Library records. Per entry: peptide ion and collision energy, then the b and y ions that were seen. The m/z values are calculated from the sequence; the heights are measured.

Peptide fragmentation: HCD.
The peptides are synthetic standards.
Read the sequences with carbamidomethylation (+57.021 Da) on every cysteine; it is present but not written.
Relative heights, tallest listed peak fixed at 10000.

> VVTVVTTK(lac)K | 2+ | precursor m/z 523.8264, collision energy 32
147.113;883 <y1>,
199.144;6426 <b2>,
300.192;2532 <b3>,
324.700;179 <y5(2+)>,
347.229;2354 <y2>,
399.260;814 <b4>,
424.758;114 <y7(2+)>,
448.277;1808 <y3>,
474.292;159 <y8(2+)>,
498.329;206 <b5>,
549.324;4167 <y4>,
648.393;7432 <y5>,
747.461;2664 <y6>,
848.509;10000 <y7>,
900.540;34 <b8>,
947.577;679 <y8>

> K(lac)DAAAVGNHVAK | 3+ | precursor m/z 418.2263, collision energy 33
147.113;3174 <y1>,
218.150;2534 <y2>,
227.642;782 <y4(2+)>,
313.174;856 <y6(2+)>,
316.150;4167 <b2>,
317.218;1536 <y3>,
362.709;1703 <y7(2+)>,
387.187;7261 <b3>,
398.227;776 <y8(2+)>,
433.746;360 <y9(2+)>,
454.277;1927 <y4>,
458.225;3535 <b4>,
468.730;327 <b9(2+)>,
529.262;2186 <b5>,
568.320;1124 <y5>,
625.342;10000 <y6>,
724.410;4397 <y7>,
795.447;3911 <y8>,
799.394;272 <b8>,
866.484;1011 <y9>

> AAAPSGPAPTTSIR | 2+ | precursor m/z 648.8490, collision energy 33
143.081;573 <b2>,
175.119;5396 <y1>,
214.119;1111 <b3>,
288.203;745 <y2>,
311.171;312 <b4>,
375.235;2025 <y3>,
398.203;10000 <b5>,
455.225;157 <b6>,
552.278;2437 <b7>,
623.315;3093 <b8>

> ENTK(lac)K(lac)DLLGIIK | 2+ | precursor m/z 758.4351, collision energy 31
147.113;10000 <y1>,
244.093;5000 <b2>,
260.197;8950 <y2>,
345.140;1941 <b3>,
373.281;1084 <y3>,
386.252;79 <y7(2+)>,
430.302;9565 <y4>,
430.703;445 <b6(2+)>,
543.386;2815 <y5>,
572.298;1615 <b9(2+)>,
586.368;3423 <y9(2+)>,
628.840;277 <b10(2+)>,
636.892;359 <y10(2+)>,
656.471;1575 <y6>,
745.373;106 <b5>,
771.497;9097 <y7>,
860.400;75 <b6>,
971.614;8896 <y8>,
973.484;911 <b7>,
1086.568;2279 <b8>,
1143.589;163 <b9>,
1171.730;1952 <y9>,
1272.777;1816 <y10>,
1369.757;127 <b11>

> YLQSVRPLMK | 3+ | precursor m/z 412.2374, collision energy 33
147.113;7520 <y1>,
277.155;810 <b2>,
278.153;2705 <y2>,
415.749;972 <y7(2+)>,
479.779;2191 <y8(2+)>,
488.290;1807 <y4>,
536.321;1605 <y9(2+)>,
644.391;1046 <y5>,
743.460;2163 <y6>,
830.492;10000 <y7>,
958.550;884 <y8>

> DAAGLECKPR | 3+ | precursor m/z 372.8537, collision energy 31
136.589;42 <y2(2+)>,
175.119;9995 <y1>,
187.071;4177 <b2>,
200.637;111 <y3(2+)>,
258.108;256 <b3>,
272.172;2971 <y2>,
280.652;1324 <y4(2+)>,
315.130;35 <b4>,
345.174;776 <y5(2+)>,
400.267;1350 <y3>,
401.716;2261 <y6(2+)>,
430.226;5059 <y7(2+)>,
465.745;10000 <y8(2+)>,
501.263;787 <y9(2+)>,
560.297;2754 <y4>,
689.340;3501 <y5>,
802.424;204 <y6>,
859.445;285 <y7>